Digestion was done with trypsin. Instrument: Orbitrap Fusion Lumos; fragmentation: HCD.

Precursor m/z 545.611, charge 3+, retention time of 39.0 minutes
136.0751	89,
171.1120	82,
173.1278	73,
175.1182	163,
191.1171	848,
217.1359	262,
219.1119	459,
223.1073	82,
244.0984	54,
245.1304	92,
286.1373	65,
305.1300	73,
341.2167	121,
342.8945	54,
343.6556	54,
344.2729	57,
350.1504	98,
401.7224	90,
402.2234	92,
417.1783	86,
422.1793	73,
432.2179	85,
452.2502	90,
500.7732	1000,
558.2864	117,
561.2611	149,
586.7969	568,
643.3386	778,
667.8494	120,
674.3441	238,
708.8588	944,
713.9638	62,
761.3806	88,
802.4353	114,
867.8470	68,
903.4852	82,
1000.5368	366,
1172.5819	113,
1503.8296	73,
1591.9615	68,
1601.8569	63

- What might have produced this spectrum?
  AFMLGDPTKIEQER
How sure: 0.99

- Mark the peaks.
  171.1120 (int. LG); 175.1182 (y_1+); 191.1171 (a_2+); 217.1359 (int. ML-CO); 219.1119 (b_2+); 245.1304 (int. ML); 286.1373 (int. LGD); 350.1504 (b_3+); 401.7224 (y_6++); 402.2234 (y_6++ M+1); 417.1783 (int. MLGD); 432.2179 (y_3+); 452.2502 (y_7++); 500.7732 (y_8++); 558.2864 (y_9++); 561.2611 (y_4+); 586.7969 (y_10++); 643.3386 (y_11++); 674.3441 (y_5+); 708.8588 (y_12++); 802.4353 (y_6+); 903.4852 (y_7+); 1000.5368 (y_8+); 1172.5819 (y_10+)

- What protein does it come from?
  FAD-dependent pyridine nucleotide-disulfide oxidoreductase (MSMEI_3376, I7GBB6), residues 421 to 434; the same sequence is also encoded elsewhere (other genes: 1).

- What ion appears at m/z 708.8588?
  Identity of m/z 708.8588: y_12++ - the last 12 residues (MLGDPTKIEQER), charge 2+.